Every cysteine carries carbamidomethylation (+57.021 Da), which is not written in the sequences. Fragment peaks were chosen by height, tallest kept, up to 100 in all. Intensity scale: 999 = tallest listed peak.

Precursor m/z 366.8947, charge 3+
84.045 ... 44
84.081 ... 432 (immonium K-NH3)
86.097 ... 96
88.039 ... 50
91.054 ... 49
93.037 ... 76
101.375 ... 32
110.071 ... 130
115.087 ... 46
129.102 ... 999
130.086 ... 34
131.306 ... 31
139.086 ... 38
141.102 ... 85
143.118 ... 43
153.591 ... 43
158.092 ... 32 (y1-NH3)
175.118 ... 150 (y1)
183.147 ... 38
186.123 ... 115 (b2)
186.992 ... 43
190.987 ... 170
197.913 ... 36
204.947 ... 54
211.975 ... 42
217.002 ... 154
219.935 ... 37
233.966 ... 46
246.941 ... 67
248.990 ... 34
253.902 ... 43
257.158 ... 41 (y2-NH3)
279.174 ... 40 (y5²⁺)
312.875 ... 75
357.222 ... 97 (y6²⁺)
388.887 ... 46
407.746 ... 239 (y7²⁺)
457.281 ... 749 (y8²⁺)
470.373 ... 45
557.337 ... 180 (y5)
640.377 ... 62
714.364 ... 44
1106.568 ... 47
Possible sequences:
* GKVTRPSVVR, probability 99%
Chemical formula: C47H87N17O13; Monoisotopic mass: 1097.6669 Da; Cleavages seen: 5 of 9; Protein match: Peptide deformylase (def, A0A0K2GCZ5); Order taken from the database: G1-K2, P6-V9

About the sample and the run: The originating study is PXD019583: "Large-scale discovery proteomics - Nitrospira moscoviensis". Sample source (organism): Nitrospira moscoviensis. Experimental condition: run type: fraction series; strain: M-1; genome: NZ_CP011801.1; material: cells; medium: NOB mineral salts medium with nitrite; setting: membrane bioreactor, steady state; extract: soluble protein fraction, high pH reversed-phase fractionated; fraction: high pH fraction 4. The sample was digested using trypsin. The instrument in this experiment was Q Exactive.